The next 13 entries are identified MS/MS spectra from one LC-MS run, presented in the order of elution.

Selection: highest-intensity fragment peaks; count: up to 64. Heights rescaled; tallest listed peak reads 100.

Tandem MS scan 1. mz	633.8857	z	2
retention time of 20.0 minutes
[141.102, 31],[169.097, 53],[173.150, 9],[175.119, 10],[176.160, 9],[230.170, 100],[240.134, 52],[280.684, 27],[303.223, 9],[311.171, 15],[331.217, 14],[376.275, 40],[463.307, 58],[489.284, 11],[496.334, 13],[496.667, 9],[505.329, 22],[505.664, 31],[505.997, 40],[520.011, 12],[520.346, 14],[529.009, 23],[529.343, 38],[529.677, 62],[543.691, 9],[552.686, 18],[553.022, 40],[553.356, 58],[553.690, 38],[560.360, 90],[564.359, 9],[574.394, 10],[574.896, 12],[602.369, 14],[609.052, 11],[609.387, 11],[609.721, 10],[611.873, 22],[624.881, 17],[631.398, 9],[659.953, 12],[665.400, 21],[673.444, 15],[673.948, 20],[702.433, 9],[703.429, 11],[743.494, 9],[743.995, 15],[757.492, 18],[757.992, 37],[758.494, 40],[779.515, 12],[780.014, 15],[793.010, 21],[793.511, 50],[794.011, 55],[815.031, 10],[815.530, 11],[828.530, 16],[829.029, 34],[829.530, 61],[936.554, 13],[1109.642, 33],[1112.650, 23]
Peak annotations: {"376.275": "y1 +K[TMT6plex]", "463.307": "y2 +S", "564.359": "y3 +T", "665.400": "y4 +T", "936.554": "y7 +GTI", "331.217": "b1 +[TMT6plex]-T", "489.284": "b3 +GT", "602.369": "b4 +I", "303.223": "a1", "624.881": "precursor-H2O(2+)", "230.170": "intact tag"}
Best hit: [TMT6plex]-TGTITTSK[TMT6plex] 90%
Molecular formula: C49[13C]8H101N11[15N]2O18 | Explained intensity: 19% | Residues whose order the peaks leave open: G2-T3

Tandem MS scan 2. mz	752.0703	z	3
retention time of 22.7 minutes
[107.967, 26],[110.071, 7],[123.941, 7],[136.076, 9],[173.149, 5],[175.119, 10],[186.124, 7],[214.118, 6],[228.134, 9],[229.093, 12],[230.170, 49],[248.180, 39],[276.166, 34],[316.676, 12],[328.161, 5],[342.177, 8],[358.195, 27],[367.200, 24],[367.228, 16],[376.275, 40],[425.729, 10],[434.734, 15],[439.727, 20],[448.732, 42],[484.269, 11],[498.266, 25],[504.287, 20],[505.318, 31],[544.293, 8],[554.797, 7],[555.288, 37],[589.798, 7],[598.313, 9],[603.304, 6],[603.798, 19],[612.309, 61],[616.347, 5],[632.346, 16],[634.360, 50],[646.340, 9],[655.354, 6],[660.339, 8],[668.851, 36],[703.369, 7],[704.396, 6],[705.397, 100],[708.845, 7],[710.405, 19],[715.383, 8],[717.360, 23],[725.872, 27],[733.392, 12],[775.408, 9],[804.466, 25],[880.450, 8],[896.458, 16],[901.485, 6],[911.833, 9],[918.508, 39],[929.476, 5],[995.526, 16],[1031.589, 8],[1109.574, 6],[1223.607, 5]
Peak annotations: {"376.275": "y1 +K[TMT6plex]", "505.318": "y2 +E", "634.360": "y3 +E", "705.397": "y4 +A", "804.466": "y5 +V", "918.508": "y6 +N", "1031.589": "y7 +L", "367.228": "b1 +[TMT6plex]-H", "504.287": "b2 +H", "632.346": "b3 +Q", "316.676": "b3(2+)", "733.392": "b4 +T", "367.200": "b4(2+)", "896.458": "b5 +Y", "448.732": "b5(2+)", "995.526": "b6 +V", "498.266": "b6(2+)", "1109.574": "b7 +N", "555.288": "b7(2+)", "1223.607": "b8 +N", "612.309": "b8(2+)", "668.851": "b9(2+) +L", "725.872": "b10(2+) +N", "775.408": "b11(2+) +V", "616.347": "y3-H2O", "901.485": "y6-NH3", "715.383": "b4-H2O", "358.195": "b4-H2O(2+)", "439.727": "b5-H2O(2+)", "603.304": "b8-H2O(2+)", "603.798": "b8-NH3(2+)", "660.339": "b9-NH3(2+)", "717.360": "b10-NH3(2+)", "186.124": "int VN-CO", "214.118": "int VN", "228.134": "int NL", "229.093": "int NN", "328.161": "int VNN", "342.177": "int NNL", "110.071": "H immonium", "136.076": "Y immonium", "230.170": "intact tag"}
Best hit: [TMT6plex]-HHQTYVNNLNVAEEK[TMT6plex] 99%
Molecular formula: C93[13C]8H158N26[15N]2O30 | Explained intensity: 77% | Residues whose order the peaks leave open: none

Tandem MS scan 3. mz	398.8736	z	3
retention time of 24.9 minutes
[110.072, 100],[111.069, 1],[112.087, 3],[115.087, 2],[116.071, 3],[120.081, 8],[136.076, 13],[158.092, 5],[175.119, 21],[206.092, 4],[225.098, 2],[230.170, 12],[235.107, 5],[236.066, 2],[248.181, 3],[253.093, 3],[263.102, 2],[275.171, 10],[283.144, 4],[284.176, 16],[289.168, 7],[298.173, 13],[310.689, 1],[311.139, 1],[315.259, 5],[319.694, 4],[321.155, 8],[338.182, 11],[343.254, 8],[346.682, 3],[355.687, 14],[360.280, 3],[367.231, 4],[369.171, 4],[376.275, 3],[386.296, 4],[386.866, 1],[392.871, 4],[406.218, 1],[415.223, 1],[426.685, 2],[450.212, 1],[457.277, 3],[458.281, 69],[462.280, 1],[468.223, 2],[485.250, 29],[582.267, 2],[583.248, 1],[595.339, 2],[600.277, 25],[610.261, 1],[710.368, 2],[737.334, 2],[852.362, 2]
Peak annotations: {"175.119": "y1 +R", "338.182": "y2 +Y", "485.250": "y3 +F", "600.277": "y4 +D", "737.334": "y5 +H", "369.171": "y5(2+)", "852.362": "y6 +D", "426.685": "y6(2+)", "343.254": "b1 +[TMT6plex]-I", "458.281": "b2 +D", "595.339": "b3 +H", "298.173": "b3(2+)", "710.368": "b4 +D", "355.687": "b4(2+)", "158.092": "y1-NH3", "321.155": "y2-NH3", "468.223": "y3-NH3", "582.267": "y4-H2O", "583.248": "y4-NH3", "289.168": "b3-H2O(2+)", "346.682": "b4-H2O(2+)", "315.259": "a1", "392.871": "precursor-H2O(3+)", "225.098": "int DH-CO", "235.107": "int DF-CO", "253.093": "int DH", "263.102": "int DF", "283.144": "int FY-CO", "311.139": "int FY", "110.072": "H immonium", "112.087": "R-NH3 immonium", "120.081": "F immonium", "136.076": "Y immonium", "230.170": "intact tag"}
Best hit: [TMT6plex]-IDHDFYR 95%
Molecular formula: C52[13C]4H80N13[15N]O15 | Explained intensity: 85% | Residues whose order the peaks leave open: none

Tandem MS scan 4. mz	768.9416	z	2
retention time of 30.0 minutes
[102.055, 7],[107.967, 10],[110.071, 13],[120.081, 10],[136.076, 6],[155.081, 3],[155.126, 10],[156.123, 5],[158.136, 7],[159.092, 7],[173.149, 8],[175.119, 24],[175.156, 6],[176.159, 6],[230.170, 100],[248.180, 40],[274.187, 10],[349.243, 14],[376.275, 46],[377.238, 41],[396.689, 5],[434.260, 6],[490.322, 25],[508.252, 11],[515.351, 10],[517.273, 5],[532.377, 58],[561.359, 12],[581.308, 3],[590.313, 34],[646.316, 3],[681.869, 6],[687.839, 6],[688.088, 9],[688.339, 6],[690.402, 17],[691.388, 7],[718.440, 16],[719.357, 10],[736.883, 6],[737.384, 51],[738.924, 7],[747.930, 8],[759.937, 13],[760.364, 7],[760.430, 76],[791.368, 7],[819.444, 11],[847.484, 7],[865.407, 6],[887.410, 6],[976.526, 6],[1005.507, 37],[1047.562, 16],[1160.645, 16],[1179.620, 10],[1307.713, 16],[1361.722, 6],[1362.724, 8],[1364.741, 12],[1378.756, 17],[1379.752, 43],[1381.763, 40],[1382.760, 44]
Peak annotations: {"376.275": "y1 +K[TMT6plex]", "532.377": "y2 +R", "718.440": "y4 +AD", "847.484": "y5 +E", "976.526": "y6 +E", "1047.562": "y7 +A", "1160.645": "y8 +L", "377.238": "b1 +[TMT6plex]-F", "490.322": "b2 +L", "561.359": "b3 +A", "690.402": "b4 +E", "819.444": "b5 +E", "1005.507": "b7 +AD", "581.308": "b8(2+) +R", "515.351": "y2-NH3", "349.243": "a1", "759.937": "precursor-H2O(2+)", "760.430": "precursor-NH3(2+)", "102.055": "E immonium", "120.081": "F immonium", "230.170": "intact tag"}
Best hit: [TMT6plex]-FLAEEADRK[TMT6plex] 99%
Molecular formula: C63[13C]8H115N15[15N]2O20 | Explained intensity: 49% | Residues whose order the peaks leave open: A6-D7

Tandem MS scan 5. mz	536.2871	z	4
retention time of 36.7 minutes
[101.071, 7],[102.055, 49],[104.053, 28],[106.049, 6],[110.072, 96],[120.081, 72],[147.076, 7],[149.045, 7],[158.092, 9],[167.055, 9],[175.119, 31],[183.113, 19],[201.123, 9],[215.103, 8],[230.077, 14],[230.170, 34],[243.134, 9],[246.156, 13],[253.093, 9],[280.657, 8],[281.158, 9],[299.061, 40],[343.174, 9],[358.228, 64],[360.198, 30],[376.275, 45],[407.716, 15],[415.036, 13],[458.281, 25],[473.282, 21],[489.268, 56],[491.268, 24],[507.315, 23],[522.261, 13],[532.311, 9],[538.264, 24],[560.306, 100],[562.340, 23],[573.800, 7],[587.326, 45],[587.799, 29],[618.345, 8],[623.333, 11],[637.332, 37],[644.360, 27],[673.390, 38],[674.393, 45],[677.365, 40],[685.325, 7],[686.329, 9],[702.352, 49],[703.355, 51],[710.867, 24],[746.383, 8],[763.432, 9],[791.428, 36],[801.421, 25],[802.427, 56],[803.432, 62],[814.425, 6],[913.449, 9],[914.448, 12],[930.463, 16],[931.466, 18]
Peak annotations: {"376.275": "y1 +K[TMT6plex]", "538.264": "b7(2+)", "587.799": "b8(2+) +V", "637.332": "b9(2+) +V", "710.867": "b10(2+) +F", "746.383": "b11(2+) +A", "702.352": "b10-NH3(2+)", "101.071": "Q immonium", "102.055": "E immonium", "104.053": "M immonium", "120.081": "F immonium", "230.170": "intact tag"}
Best hit: [TMT6plex]-ESNRTEEVVFAQM[Oxidation]K[TMT6plex] 90%
Molecular formula: C86[13C]8H154N22[15N]2O30S | Explained intensity: 24% | Residues whose order the peaks leave open: E1-E7, Q12-M13

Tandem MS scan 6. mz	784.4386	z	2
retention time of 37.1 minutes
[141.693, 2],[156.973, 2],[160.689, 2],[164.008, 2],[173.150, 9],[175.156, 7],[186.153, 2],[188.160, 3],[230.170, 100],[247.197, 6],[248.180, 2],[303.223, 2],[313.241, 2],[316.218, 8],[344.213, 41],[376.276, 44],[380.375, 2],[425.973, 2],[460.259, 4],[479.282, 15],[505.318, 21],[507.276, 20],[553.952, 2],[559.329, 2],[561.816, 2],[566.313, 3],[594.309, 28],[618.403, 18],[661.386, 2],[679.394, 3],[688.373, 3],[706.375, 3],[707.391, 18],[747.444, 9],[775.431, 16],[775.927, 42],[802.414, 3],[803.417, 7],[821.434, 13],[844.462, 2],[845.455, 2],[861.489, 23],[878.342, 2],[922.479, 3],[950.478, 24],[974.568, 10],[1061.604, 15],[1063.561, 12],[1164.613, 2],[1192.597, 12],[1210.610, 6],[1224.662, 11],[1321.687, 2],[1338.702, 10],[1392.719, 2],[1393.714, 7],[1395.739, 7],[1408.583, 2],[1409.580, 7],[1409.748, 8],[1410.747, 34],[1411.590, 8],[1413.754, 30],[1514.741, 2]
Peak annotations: {"376.276": "y1 +K[TMT6plex]", "505.318": "y2 +E", "618.403": "y3 +L", "747.444": "y4 +E", "861.489": "y5 +N", "974.568": "y6 +I", "1061.604": "y7 +S", "1224.662": "y8 +Y", "344.213": "b1 +[TMT6plex]-N", "507.276": "b2 +Y", "594.309": "b3 +S", "707.391": "b4 +I", "821.434": "b5 +N", "950.478": "b6 +E", "1063.561": "b7 +L", "1192.597": "b8 +E", "844.462": "y5-NH3", "803.417": "b5-H2O", "316.218": "a1", "479.282": "a2", "566.313": "a3", "679.394": "a4", "922.479": "a6", "1164.613": "a8", "775.431": "precursor-H2O(2+)", "775.927": "precursor-NH3(2+)", "230.170": "intact tag"}
Best hit: [TMT6plex]-NYSINELEK[TMT6plex] 99%
Molecular formula: C64[13C]8H116N14[15N]2O22 | Explained intensity: 73% | Residues whose order the peaks leave open: none

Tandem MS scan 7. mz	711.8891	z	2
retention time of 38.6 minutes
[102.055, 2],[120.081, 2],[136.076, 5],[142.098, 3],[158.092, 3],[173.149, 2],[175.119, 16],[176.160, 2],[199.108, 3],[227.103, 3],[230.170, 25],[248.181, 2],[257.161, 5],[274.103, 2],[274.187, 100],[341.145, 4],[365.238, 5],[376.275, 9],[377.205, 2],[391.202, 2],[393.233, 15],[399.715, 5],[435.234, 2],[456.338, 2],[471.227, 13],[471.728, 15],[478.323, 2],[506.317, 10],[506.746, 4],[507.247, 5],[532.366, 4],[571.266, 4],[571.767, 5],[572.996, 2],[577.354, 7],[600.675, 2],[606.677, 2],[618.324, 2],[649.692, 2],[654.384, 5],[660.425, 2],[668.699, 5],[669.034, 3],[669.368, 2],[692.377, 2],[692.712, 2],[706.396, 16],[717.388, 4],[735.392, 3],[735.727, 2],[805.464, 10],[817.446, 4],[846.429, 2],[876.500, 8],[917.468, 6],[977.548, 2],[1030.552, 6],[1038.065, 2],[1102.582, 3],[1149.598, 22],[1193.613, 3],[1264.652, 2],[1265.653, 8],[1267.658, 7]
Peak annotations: {"175.119": "y1 +R", "274.187": "y2 +V", "618.324": "y6", "717.388": "y7 +V", "846.429": "y8 +E", "917.468": "y9 +A", "1030.552": "y10 +L", "393.233": "b1 +[TMT6plex]-Y", "506.317": "b2 +L", "577.354": "b3 +A", "706.396": "b4 +E", "805.464": "b5 +V", "876.500": "b6 +A", "977.548": "b7 +T", "1149.598": "b9 +GD", "158.092": "y1-NH3", "257.161": "y2-NH3", "365.238": "a1", "478.323": "a2", "274.103": "int TGD", "102.055": "E immonium", "136.076": "Y immonium", "230.170": "intact tag"}
Best hit: [TMT6plex]-YLAEVATGDVR 99%
Molecular formula: C60[13C]4H104N15[15N]O20 | Explained intensity: 64% | Residues whose order the peaks leave open: G8-D9

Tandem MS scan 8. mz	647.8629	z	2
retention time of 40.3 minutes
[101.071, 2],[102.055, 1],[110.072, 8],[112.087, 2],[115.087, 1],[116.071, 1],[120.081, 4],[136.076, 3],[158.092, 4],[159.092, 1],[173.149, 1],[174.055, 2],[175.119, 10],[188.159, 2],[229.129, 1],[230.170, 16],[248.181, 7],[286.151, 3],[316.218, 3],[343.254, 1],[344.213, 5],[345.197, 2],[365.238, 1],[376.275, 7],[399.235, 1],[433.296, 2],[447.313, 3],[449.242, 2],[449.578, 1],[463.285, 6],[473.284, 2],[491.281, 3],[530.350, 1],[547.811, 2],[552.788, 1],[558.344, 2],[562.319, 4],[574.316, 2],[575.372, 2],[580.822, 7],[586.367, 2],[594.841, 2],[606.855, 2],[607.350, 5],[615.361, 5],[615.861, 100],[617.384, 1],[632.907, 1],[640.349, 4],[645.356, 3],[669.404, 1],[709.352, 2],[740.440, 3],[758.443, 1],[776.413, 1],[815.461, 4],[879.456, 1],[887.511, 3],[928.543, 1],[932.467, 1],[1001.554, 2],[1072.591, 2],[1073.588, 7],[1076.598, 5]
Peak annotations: {"175.119": "y1 +R", "473.284": "y5", "586.367": "y6 +L", "344.213": "b1 +[TMT6plex]-N", "491.281": "b2 +F", "562.319": "b3 +A", "709.352": "b4 +M[Oxidation]", "879.456": "b6 +LG", "158.092": "y1-NH3", "229.129": "y2-NH3", "286.151": "y3-NH3", "399.235": "y4-NH3", "669.404": "y7-CH4SO", "740.440": "y8-CH4SO", "887.511": "y9-CH4SO", "645.356": "b4-CH4SO", "758.443": "b5-CH4SO", "815.461": "b6-CH4SO", "928.543": "b7-CH4SO", "316.218": "a1", "463.285": "a2", "615.861": "precursor-CH4SO(2+)", "112.087": "R-NH3 immonium", "120.081": "F immonium", "230.170": "intact tag"}
Best hit: [TMT6plex]-NFAM[Oxidation]LGLGAR 85%
Molecular formula: C54[13C]4H96N15[15N]O15S | Explained intensity: 64% | Residues whose order the peaks leave open: L7-A9

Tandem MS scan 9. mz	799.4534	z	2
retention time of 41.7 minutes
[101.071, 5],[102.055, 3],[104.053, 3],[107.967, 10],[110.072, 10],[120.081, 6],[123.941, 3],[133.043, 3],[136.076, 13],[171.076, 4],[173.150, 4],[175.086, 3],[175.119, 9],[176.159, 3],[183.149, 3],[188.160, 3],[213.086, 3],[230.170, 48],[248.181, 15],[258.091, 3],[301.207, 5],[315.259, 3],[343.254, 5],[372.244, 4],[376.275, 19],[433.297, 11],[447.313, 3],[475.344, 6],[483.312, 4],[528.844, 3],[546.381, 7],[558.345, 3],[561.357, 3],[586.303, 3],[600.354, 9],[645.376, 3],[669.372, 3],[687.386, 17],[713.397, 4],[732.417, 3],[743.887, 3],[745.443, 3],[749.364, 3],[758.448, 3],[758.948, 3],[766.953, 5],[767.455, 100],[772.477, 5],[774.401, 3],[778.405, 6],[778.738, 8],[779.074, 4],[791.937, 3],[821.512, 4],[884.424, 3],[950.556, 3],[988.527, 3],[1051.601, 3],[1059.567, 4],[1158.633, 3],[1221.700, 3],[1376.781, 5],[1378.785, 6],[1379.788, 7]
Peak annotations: {"376.275": "y1 +K[TMT6plex]", "475.344": "y2 +V", "546.381": "y3 +A", "821.512": "y5 +FQ", "950.556": "y6 +E", "1051.601": "y7 +T", "1221.700": "y9 +GL", "483.312": "b3-CH4SO", "988.527": "b7-CH4SO", "1059.567": "b8-CH4SO", "1158.633": "b9-CH4SO", "767.455": "precursor-CH4SO(2+)", "101.071": "Q immonium", "102.055": "E immonium", "104.053": "M immonium", "120.081": "F immonium", "230.170": "intact tag"}
Best hit: [TMT6plex]-M[Oxidation]GLTEFQAVK[TMT6plex] 90%
Molecular formula: C66[13C]8H122N14[15N]2O20S | Explained intensity: 49% | Residues whose order the peaks leave open: G2-L3, F6-Q7

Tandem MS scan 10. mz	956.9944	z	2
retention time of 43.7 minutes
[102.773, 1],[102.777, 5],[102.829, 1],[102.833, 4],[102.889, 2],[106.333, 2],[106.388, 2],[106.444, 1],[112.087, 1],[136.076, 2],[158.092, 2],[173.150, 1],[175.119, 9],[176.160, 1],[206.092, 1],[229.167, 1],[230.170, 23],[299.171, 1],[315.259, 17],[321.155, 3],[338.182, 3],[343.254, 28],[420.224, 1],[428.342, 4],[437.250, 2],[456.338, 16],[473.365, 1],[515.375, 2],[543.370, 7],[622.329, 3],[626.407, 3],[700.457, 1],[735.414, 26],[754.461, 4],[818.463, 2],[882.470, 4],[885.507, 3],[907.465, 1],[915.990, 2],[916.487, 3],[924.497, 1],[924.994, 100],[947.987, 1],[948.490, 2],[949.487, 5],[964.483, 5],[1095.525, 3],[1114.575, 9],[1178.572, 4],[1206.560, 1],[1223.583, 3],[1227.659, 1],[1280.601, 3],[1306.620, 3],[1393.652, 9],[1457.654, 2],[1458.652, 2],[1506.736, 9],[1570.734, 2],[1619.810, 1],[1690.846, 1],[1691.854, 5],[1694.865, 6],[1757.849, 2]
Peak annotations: {"175.119": "y1 +R", "338.182": "y2 +Y", "437.250": "y3 +V", "622.329": "y5 +GQ", "735.414": "y6 +L", "907.465": "y8 +GD", "964.483": "y9 +G", "1095.525": "y10 +M", "1223.583": "y11 +Q", "1457.654": "y13 +SM[Oxidation]", "1570.734": "y14 +I", "343.254": "b1 +[TMT6plex]-I", "456.338": "b2 +I", "543.370": "b3 +S", "818.463": "b5 +M[Oxidation]Q", "1178.572": "b9", "158.092": "y1-NH3", "321.155": "y2-NH3", "420.224": "y3-NH3", "1206.560": "y11-NH3", "1306.620": "y12-CH4SO", "1393.652": "y13-CH4SO", "1506.736": "y14-CH4SO", "626.407": "b4-CH4SO", "754.461": "b5-CH4SO", "885.507": "b6-CH4SO", "1114.575": "b9-CH4SO", "1227.659": "b10-CH4SO", "315.259": "a1", "428.342": "a2", "515.375": "a3", "924.994": "precursor-CH4SO(2+)", "947.987": "precursor-H2O(2+)", "299.171": "int LGQ", "112.087": "R-NH3 immonium", "136.076": "Y immonium", "230.170": "intact tag", "948.490": "precursor-H2O(2+) M+1", "1458.652": "y13 M+1"}
Best hit: [TMT6plex]-IISM[Oxidation]QMGGDLGQVYR 99%
Molecular formula: C79[13C]4H138N21[15N]O25S2 | Explained intensity: 84% | Residues whose order the peaks leave open: G8-D9, G11-Q12

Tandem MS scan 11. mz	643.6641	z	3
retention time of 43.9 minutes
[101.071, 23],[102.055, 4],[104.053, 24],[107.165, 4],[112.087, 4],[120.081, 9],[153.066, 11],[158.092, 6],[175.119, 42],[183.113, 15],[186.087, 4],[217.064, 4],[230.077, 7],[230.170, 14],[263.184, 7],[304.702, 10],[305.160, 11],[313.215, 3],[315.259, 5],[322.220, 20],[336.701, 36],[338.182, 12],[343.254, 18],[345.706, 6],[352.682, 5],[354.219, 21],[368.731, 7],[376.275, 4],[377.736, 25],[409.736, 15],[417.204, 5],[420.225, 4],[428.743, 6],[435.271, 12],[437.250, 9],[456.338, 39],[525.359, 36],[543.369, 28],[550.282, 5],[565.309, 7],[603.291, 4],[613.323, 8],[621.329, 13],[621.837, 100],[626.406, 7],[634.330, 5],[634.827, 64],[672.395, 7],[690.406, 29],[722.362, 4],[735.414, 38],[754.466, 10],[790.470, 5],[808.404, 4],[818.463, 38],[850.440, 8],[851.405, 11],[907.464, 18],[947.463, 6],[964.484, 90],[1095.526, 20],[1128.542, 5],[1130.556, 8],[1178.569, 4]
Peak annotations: {"175.119": "y1 +R", "338.182": "y2 +Y", "437.250": "y3 +V", "565.309": "y4 +Q", "735.414": "y6 +LG", "850.440": "y7 +D", "907.464": "y8 +G", "964.484": "y9 +G", "343.254": "b1 +[TMT6plex]-I", "456.338": "b2 +I", "543.369": "b3 +S", "690.406": "b4 +M[Oxidation]", "818.463": "b5 +Q", "158.092": "y1-NH3", "420.225": "y3-NH3", "947.463": "y9-NH3", "525.359": "b3-H2O", "626.406": "b4-CH4SO", "672.395": "b4-H2O", "754.466": "b5-CH4SO", "315.259": "a1", "790.470": "a5", "186.087": "int GQ", "230.077": "int GGD", "101.071": "Q immonium", "104.053": "M immonium", "112.087": "R-NH3 immonium", "230.170": "intact tag"}
Best hit: [TMT6plex]-IISM[Oxidation]QM[Oxidation]GGDLGQVYR 99%
Molecular formula: C79[13C]4H138N21[15N]O26S2 | Explained intensity: 52% | Residues whose order the peaks leave open: L10-G11

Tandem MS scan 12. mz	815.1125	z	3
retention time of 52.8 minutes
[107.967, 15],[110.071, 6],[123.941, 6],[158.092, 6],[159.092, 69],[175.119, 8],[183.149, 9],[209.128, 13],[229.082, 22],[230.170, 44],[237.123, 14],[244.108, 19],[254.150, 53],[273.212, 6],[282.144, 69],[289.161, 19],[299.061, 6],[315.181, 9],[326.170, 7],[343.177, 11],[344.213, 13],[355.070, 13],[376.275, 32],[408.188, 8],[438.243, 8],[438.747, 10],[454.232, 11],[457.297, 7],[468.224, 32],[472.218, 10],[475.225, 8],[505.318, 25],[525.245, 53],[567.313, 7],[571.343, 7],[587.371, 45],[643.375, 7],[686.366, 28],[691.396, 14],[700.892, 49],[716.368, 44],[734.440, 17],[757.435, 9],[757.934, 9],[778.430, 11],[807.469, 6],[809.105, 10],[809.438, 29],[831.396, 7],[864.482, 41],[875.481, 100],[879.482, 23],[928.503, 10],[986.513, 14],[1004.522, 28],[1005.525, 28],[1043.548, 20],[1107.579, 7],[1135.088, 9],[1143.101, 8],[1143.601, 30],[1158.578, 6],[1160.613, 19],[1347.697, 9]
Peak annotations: {"175.119": "y1 +R", "475.225": "y4 +DNA", "716.368": "y6 +QI", "344.213": "b1 +[TMT6plex]-N", "158.092": "y1-NH3", "809.105": "precursor-H2O(3+)", "809.438": "precursor-NH3(3+)", "230.170": "intact tag"}
Best hit: [TMT6plex]-NQIIASTTSNANAVLQIDNAR 90%
Molecular formula: C99[13C]4H176N31[15N]O36 | Explained intensity: 13% | Residues whose order the peaks leave open: Q2-L15, Q16-I17, D18-A20

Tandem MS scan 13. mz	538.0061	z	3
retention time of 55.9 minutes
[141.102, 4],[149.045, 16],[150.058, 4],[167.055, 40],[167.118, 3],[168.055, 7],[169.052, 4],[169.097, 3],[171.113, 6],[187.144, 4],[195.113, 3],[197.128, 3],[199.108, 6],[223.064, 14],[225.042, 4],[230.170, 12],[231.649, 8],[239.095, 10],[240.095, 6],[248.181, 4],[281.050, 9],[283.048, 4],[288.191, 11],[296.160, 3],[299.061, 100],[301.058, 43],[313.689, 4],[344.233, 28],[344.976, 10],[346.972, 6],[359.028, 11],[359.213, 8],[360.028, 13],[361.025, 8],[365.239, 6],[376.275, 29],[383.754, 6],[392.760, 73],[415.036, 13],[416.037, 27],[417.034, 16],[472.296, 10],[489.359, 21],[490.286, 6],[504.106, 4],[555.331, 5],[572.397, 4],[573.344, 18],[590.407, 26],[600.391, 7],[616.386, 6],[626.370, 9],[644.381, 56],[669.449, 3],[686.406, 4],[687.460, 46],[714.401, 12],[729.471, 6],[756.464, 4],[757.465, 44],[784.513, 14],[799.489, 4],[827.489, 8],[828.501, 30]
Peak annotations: {"376.275": "y1 +K[TMT6plex]", "489.359": "y2 +I", "590.407": "y3 +T", "687.460": "y4 +P", "344.233": "y4(2+)", "784.513": "y5 +P", "392.760": "y5(2+)", "359.213": "b1 +[TMT6plex]-E", "472.296": "b2 +I", "573.344": "b3 +T", "644.381": "b4 +A", "757.465": "b5 +L", "828.501": "b6 +A", "572.397": "y3-H2O", "669.449": "y4-H2O", "383.754": "y5-H2O(2+)", "555.331": "b3-H2O", "626.370": "b4-H2O", "616.386": "a4", "729.471": "a5", "141.102": "int AP-CO", "167.118": "int PP-CO", "169.097": "int AP", "171.113": "int PT-CO", "195.113": "int PP", "199.108": "int PT", "296.160": "int PPT", "230.170": "intact tag"}
Best hit: [TMT6plex]-EITALAPPTIK[TMT6plex] 99%
Molecular formula: C69[13C]8H132N14[15N]2O20 | Explained intensity: 52% | Residues whose order the peaks leave open: none

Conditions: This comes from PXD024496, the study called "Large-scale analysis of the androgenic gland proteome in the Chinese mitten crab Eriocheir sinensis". Species: Eriocheir sinensis. The sample: material: androgenic gland. The peptides result from digestion with trypsin. Fragmentation by HCD; spectra measured on Q Exactive HF.